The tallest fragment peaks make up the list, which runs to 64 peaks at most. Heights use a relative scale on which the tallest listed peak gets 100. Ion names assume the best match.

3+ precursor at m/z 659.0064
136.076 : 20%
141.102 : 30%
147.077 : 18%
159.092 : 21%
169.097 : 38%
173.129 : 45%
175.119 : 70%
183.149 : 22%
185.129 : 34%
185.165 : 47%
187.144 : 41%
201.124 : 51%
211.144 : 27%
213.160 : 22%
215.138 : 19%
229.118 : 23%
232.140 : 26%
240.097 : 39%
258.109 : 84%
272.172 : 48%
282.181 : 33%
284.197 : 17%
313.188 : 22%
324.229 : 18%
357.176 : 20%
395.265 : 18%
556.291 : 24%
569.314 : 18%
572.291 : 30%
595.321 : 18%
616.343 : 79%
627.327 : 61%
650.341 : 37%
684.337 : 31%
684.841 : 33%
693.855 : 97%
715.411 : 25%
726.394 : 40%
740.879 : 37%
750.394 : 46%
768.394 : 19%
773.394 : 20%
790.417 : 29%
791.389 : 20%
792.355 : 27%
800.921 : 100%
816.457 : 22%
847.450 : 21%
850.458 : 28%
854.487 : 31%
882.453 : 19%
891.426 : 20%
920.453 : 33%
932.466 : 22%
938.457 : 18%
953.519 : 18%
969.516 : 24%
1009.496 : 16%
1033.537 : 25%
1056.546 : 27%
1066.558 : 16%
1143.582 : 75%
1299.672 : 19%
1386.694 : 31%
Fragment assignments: [(175.119, "y1+"), (556.291, "y4+"), (627.327, "y5+"), (726.394, "y6+"), (854.487, "y7+"), (969.516, "y8+"), (1056.546, "y9+"), (1143.582, "y10+"), (572.291, "y10++"), (1299.672, "y12+"), (650.341, "y12++"), (1386.694, "y13+"), (693.855, "y13++"), (750.394, "y14++"), (800.921, "y15++"), (850.458, "y16++"), (684.841, "y13-H2O++"), (258.109, "b3-H2O+"), (357.176, "b4-H2O+"), (147.077, "a2+"), (173.129, "TV-CO internal"), (187.144, "TL-CO internal"), (201.124, "TV internal"), (215.138, "TL internal"), (136.076, "imm(Y)")]
Peptide: SSTVTLSGVSSDKVAAFYR (confidence 0.99)
Elemental formula: C86H139N23O30 | Calculated mass: 1974.0058 Da | Error: -4.3 ppm | Cleavages seen: 13 of 18 | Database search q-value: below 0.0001 | Protein: Uncharacterized protein (FRAAL6191, Q0RCL0) | Residues: 128-146 | Protein's organism: Frankia alni | Observed mass: 1973.997 Da | Order not fixed by the main ion series: S1-T3, G8-V9, A16-Y18

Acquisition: The origin of the sample is Frankia alni ACN14a. Recorded for this sample: strain: ACN14a. Digestion: trypsin. Spectra from Q Exactive.